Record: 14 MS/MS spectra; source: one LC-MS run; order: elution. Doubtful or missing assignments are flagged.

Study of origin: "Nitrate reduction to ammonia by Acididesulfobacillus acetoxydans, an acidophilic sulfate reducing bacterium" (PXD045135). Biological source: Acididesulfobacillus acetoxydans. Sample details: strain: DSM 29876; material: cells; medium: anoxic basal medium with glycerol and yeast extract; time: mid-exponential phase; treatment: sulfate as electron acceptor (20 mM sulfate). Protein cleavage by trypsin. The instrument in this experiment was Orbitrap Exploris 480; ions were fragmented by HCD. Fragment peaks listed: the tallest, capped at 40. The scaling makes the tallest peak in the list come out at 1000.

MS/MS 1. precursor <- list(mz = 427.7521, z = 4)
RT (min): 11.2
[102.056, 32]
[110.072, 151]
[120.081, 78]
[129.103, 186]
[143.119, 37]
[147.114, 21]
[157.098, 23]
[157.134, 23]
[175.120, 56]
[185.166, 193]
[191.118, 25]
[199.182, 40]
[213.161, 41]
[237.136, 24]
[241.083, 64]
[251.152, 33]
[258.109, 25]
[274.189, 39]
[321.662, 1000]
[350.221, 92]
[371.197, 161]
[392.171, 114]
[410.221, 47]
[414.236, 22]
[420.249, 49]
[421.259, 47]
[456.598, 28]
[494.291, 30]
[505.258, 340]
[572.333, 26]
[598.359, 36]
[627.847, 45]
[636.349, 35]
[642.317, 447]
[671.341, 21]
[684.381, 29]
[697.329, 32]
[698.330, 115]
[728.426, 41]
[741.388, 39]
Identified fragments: y1 +K = 147.114; y11^2+ = 627.847; y12^3+ +L = 456.598; y13^3+ +I = 494.291; y1-H2O = 129.103; imm. H = 110.072
Matches: {"GGLILTKADHAQKIDK": 0.90}

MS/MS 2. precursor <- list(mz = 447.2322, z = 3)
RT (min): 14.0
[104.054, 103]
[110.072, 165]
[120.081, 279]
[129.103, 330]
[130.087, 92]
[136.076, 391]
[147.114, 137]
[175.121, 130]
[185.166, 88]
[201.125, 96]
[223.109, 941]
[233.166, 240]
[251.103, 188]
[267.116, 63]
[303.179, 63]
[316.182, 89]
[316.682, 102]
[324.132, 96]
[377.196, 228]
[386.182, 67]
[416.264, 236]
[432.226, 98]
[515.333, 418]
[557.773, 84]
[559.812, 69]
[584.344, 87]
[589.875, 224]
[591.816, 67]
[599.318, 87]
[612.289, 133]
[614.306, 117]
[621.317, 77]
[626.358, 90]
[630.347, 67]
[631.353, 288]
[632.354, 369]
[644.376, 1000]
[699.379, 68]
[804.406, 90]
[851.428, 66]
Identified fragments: y1 +K = 147.114; y7 = 804.406; y1-H2O = 129.103; y1-NH3 = 130.087; y2-NH3 = 201.125; y11-NH3^2+ = 612.289; imm. H = 110.072
Matches: {"VADHINTGQWAK": 0.60, "something unlisted": 0.40}

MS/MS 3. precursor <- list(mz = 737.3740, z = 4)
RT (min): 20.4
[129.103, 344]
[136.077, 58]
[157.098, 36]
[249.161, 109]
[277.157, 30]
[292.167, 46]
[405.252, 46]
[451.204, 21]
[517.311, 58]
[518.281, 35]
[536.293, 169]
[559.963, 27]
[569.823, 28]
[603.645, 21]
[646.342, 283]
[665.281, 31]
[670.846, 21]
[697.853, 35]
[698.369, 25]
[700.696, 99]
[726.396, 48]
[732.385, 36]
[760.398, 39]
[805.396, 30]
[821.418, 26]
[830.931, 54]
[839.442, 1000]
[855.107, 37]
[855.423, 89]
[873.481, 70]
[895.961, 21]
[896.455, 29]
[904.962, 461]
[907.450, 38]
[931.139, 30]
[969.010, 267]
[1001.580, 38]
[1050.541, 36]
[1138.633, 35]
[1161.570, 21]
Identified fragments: y24^3+ = 821.418; b2 +GV = 157.098; a2 = 129.103
Matches: {"GVAGVTNAQVDLGKNEAVVSGSAGRDEM(+15.99)AK": 0.60, "something unlisted": 0.40}

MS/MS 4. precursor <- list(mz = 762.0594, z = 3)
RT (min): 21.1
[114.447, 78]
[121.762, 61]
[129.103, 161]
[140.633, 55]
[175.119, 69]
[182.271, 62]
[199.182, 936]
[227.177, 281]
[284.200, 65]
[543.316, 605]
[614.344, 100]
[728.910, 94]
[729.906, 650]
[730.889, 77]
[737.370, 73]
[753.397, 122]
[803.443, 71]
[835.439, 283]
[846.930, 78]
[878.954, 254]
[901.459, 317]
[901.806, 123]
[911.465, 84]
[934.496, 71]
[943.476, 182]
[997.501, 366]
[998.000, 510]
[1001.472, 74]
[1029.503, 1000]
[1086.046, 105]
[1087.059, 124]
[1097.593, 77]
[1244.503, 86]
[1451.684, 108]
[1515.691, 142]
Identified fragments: y5 = 543.316; y11 = 1097.593; y16^2+ = 835.439; y17^2+ +S = 878.954; y18^2+ +E = 943.476; y20^2+ +GD = 1029.503; y21^2+ +I = 1086.046; b2 +II = 227.177; b3 +G = 284.200; y1-H2O = 129.103; y16-CH4SO^2+ = 803.443; y20-CH4SO^2+ = 997.501; a2 = 199.182; y20-CH4SO^2+ isotope = 998.000
Matches: {"IIGDESPM(+15.99)TARPADSLAPGLEK": 0.90}

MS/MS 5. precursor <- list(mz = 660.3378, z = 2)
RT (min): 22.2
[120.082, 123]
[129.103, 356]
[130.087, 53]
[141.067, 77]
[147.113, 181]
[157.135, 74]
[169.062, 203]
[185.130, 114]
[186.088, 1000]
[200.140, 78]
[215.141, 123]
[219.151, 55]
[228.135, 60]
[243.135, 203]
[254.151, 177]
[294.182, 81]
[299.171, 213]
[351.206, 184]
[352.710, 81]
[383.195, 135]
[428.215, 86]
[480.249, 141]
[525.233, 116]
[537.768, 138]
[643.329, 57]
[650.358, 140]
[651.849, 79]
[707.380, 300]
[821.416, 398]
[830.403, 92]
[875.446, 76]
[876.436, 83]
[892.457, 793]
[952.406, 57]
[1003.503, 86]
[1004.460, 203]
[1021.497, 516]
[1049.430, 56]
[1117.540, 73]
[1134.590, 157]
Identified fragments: y1 +K = 147.113; y2 +F = 294.182; y3 +G = 351.206; y4 +E = 480.249; y6 +GL = 650.358; y7 +G = 707.380; y8 +N = 821.416; y9 +A = 892.457; y10 +E = 1021.497; y11 +L = 1134.590; b2 +AN = 186.088; b3 +L = 299.171; b4 +E = 428.215; y1-H2O = 129.103; y1-NH3 = 130.087; y10-H2O = 1003.503; y10-NH3 = 1004.460; y11-NH3 = 1117.540; b2-NH3 = 169.062; NL-CO internal = 200.140; LE-CO internal = 215.141; NL internal = 228.135; LE internal = 243.135; imm. F = 120.082
Matches: {"ANLEANGGLEGFK": 0.99}

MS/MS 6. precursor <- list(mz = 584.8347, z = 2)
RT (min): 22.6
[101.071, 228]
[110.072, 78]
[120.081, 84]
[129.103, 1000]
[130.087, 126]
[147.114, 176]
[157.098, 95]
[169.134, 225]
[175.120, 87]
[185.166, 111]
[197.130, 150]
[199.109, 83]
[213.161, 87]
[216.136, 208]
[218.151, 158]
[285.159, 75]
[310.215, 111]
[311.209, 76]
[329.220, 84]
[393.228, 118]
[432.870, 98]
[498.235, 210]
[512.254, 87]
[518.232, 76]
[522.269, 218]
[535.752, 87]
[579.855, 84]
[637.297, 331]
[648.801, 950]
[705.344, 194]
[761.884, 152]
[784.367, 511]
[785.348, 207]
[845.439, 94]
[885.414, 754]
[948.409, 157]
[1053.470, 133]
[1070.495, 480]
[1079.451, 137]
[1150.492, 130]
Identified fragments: y1 +K = 147.114; y8 = 845.439; y1-H2O = 129.103; y1-NH3 = 130.087; imm. Q = 101.071
Matches: {"LPIVDAQGDLK": 0.60, "something unlisted": 0.40}
Another precursor seems to contribute: VGQTFDEAFR/2 at m/z 585.29, with b2 = 157.098; y1 = 175.120; y4 = 522.269; y5 = 637.297; y6 = 784.367; y7 = 885.414; y9 = 1070.495

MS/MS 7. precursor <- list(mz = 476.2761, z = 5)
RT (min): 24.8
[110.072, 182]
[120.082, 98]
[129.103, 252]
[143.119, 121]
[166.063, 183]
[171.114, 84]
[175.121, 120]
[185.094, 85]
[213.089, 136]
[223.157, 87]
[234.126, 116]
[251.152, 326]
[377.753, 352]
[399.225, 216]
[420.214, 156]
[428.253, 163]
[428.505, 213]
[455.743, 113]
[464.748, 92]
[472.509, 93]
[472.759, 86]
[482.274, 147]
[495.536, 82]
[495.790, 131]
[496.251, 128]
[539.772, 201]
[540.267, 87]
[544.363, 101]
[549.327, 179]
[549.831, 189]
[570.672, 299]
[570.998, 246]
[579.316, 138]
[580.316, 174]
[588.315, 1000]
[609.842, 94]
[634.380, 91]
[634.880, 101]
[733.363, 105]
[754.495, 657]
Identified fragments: y1 +R = 175.121; y4 +QKL = 544.363; y6 +PL = 754.495; y6^2+ = 377.753; y15^3+ = 570.672; b2 +LG = 171.114; b4 +LD = 399.225; b6-H2O = 579.316; a2 = 143.119; imm. H = 110.072
Matches: {"LGLDPTAPDVHLGHTVPLQKLR": 0.90}

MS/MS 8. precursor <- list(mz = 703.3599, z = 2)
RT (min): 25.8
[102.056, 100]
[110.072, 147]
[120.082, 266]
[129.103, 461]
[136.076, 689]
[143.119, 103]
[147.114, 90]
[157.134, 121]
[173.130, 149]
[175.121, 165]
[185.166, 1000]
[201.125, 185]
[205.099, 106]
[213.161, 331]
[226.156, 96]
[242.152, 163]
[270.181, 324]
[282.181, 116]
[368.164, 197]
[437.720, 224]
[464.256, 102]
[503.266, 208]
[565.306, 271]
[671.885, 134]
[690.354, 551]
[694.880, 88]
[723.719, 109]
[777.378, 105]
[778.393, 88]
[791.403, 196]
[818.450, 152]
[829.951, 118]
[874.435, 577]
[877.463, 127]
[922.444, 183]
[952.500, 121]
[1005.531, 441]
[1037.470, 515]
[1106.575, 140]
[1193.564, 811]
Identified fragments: y1 +K = 147.114; y4 +MVS = 464.256; y6 +PE = 690.354; y7 +T = 791.403; y8 +M = 922.444; y9 +D = 1037.470; y11 +GV = 1193.564; b2 +VI = 213.161; b3 +G = 270.181; y1-H2O = 129.103; a2 = 185.166; imm. E = 102.056
Matches: {"VIGVDMTPEMVSK": 0.99}
Another precursor seems to contribute: GFYYPPDPASYK/2 at m/z 702.83, with b2 = 205.099; b3 = 368.164; y5 = 565.306; y7 = 777.378; y8 = 874.435

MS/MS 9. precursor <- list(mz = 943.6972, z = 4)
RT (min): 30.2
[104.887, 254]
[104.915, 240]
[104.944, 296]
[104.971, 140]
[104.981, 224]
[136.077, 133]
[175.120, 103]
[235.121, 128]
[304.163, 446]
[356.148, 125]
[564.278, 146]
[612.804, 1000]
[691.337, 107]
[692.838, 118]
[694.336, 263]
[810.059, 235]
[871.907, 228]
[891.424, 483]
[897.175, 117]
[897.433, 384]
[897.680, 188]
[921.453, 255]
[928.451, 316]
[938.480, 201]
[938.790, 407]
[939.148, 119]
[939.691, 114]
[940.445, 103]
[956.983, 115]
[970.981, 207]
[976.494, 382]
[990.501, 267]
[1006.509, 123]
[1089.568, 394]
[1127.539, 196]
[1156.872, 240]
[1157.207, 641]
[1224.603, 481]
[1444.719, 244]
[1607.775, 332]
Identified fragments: y1 +R = 175.120; y2 +E = 304.163; y15^2+ = 692.838; y24^3+ = 810.059; y34^4+ = 897.175; b34^3+ = 1156.872; b16-NH3^2+ = 928.451; y34^4+ isotope = 897.433; y34^4+ 2nd isotope = 897.680; b34^3+ isotope = 1157.207
Matches: {"GEPLFPRVDMSDWVSREEAGEPARPAAGSGSGGDER": 0.60, "something unlisted": 0.40}

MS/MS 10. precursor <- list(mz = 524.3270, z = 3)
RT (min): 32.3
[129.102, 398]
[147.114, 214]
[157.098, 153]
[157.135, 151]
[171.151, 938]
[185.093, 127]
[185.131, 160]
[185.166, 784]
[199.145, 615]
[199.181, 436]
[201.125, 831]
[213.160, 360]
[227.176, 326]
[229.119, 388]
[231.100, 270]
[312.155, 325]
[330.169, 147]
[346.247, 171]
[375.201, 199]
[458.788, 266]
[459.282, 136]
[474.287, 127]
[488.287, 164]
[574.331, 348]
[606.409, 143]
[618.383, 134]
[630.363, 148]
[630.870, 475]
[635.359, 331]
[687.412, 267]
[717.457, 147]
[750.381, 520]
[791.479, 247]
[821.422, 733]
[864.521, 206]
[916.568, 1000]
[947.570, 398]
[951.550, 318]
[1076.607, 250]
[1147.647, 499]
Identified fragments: y1 +K = 147.114; y3 +KA = 346.247; y8 = 916.568; y8^2+ = 458.788; y11^2+ +TEI = 630.363; b2 +IV = 213.160; y1-H2O = 129.102; y2-NH3 = 201.125; a2 = 185.166; VTE-H2O internal = 312.155; VTE internal = 330.169
Matches: {"IVVTEIPFLVNKAK": 0.90}

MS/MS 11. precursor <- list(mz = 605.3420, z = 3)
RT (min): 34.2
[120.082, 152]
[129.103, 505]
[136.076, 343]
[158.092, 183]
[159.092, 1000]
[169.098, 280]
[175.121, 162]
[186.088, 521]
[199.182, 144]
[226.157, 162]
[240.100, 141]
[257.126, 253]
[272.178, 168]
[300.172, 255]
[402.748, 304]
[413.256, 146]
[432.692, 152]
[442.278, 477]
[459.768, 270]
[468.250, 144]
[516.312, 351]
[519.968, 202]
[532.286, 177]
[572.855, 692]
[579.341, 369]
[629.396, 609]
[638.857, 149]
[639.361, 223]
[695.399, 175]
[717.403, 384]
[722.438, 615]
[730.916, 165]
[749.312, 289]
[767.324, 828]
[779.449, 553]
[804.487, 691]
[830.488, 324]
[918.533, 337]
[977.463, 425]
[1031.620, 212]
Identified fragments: y1 +R = 175.121; y6 = 532.286; y8 +GK = 717.403; y9 +L = 830.488; y13^2+ = 638.857; y14^2+ +I = 695.399; y15^2+ +A = 730.916; y16^2+ +P = 779.449; y16^3+ = 519.968; b2 +NA = 186.088; b3 +A = 257.126; b3-NH3 = 240.100; a2 = 158.092; PAIAD internal = 468.250; imm. F = 120.082; y13^2+ isotope = 639.361
Matches: {"NAAPAIADFLLGKTAGGAR": 0.99}
Another precursor seems to contribute: DSGEKSYPIWLLLNPKHPAVR/4 at m/z 605.84, with y4 = 442.278; y5 = 579.341; b7 = 767.324; y7 = 804.487; y8 = 918.533; b9 = 977.463; y9 = 1031.620

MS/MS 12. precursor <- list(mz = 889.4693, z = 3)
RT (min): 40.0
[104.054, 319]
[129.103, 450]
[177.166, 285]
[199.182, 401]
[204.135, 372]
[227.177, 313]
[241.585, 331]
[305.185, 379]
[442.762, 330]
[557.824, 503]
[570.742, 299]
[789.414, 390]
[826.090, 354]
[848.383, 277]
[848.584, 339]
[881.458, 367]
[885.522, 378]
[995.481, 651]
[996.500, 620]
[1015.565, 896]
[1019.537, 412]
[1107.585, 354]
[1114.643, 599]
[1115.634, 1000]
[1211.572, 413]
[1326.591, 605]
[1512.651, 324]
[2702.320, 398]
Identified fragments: y2 +GK = 204.135; y3 +T = 305.185; y9 = 995.481; y11 +SE = 1211.572; y12 +D = 1326.591; b2 +LI = 227.177; b8^2+ = 442.762; b9 +M = 1015.565; b10 +V = 1114.643; b10^2+ = 557.824; y1-H2O = 129.103; a2 = 199.182; imm. M = 104.054
Matches: {"LIVKDFPAMVIIDSEGNNLYETGK": 0.90}

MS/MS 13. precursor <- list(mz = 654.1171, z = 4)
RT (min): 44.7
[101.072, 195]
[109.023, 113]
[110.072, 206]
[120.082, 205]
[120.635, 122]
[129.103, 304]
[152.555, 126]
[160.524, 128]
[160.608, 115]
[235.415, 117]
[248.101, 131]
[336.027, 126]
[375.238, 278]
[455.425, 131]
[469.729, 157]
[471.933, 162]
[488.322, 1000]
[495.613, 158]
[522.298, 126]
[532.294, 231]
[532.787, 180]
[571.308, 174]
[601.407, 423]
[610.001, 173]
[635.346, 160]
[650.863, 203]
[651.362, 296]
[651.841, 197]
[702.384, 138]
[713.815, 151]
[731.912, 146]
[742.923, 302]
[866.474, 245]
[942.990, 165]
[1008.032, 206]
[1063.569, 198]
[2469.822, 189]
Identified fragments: y3 +VTR = 375.238; y4 +L = 488.322; y5 +I = 601.407; b8 = 866.474; b12^2+ = 650.863; b13^3+ +L = 471.933; b14^2+ +A = 742.923; b14^3+ = 495.613; b17^3+ +VED = 610.001; b18^2+ +G = 942.990; b20^2+ +QI = 1063.569; imm. Q = 101.072; imm. H = 110.072; b12^2+ isotope = 651.362
Matches: {"GSLTKELHPSIHLAVEDGQILVTR": 0.90}

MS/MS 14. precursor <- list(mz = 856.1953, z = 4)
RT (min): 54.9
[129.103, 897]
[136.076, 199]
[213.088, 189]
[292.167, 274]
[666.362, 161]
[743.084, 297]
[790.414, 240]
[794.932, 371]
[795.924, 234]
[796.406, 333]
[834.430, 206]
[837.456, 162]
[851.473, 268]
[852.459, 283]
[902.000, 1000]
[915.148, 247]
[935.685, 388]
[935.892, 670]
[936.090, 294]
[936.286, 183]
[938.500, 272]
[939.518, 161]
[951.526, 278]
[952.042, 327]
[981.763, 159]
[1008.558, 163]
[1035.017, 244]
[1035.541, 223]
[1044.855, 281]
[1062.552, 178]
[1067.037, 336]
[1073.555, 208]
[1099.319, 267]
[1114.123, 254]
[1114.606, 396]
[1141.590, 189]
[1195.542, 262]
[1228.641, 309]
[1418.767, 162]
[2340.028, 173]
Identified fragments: y7 = 790.414; y11^2+ = 666.362; y12 +S = 1418.767; y14^2+ +AV = 794.932; y15^2+ +L = 851.473; y16^2+ +T = 902.000; y17^2+ +V = 951.526; y20^2+ +PDL = 1114.123; y20^3+ = 743.084; y22^2+ +ND = 1228.641; y23^3+ +V = 852.459; b2 +YK = 292.167; b10 = 1195.542; y1-H2O = 129.103; imm. Y = 136.076
Matches: {"YKPDEFSVNDPDLVTLAVSHYIKALEMQAK": 0.90}